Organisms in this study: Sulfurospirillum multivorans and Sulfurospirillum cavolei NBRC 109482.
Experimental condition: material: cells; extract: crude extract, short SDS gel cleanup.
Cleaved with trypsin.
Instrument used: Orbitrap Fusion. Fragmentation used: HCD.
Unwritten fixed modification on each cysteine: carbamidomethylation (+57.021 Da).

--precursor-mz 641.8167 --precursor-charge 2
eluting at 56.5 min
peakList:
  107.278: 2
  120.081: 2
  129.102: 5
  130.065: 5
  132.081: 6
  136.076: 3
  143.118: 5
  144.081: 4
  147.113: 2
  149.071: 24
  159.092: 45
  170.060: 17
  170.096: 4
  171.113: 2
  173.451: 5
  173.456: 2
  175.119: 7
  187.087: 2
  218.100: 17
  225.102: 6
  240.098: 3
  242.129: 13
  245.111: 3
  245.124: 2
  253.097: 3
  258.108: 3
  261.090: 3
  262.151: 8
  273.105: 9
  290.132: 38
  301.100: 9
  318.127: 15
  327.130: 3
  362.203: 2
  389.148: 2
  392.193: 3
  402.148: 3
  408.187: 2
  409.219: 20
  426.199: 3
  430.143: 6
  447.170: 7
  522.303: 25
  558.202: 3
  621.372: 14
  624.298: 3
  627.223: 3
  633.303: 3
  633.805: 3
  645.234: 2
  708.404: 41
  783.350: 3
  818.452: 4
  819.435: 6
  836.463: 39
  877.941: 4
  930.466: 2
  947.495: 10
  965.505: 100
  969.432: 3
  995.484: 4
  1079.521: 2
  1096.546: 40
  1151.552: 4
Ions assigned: 175.12 y1+, 262.15 y2+, 409.22 y3+, 522.30 y4+, 621.37 y5+, 708.40 y6+, 836.46 y7+, 965.51 y8+, 1096.55 y9+, 318.13 b2+, 447.17 b3+, 245.12 y2-NH3+, 392.19 y3-NH3+, 818.45 y7-H2O+, 819.44 y7-NH3+, 947.50 y8-H2O+, 1079.52 y9-NH3+, 558.20 b4-NH3+, 645.23 b5-NH3+, 290.13 a2+, 633.30 parent-NH3++, 240.10 internal-EQ-H2O, 258.11 internal-EQ, 261.09 internal-ME, 389.15 internal-MEQ, 120.08 imm F, 159.09 imm W, 633.81 parent-NH3++ iso1
Top hit: WMEQSVIFSR (99%)
Modified residues: none
Formula: C58H87N15O16S
Theoretical neutral mass: 1281.6176 Da
Intensity explained: 70%
Protein: Protein TolB (SMUL_0692, A0AA86AJS5)
Position in protein: 156-165
Organism: Sulfurospirillum multivorans
Observed mass: 1281.619 Da
Order taken from the database: none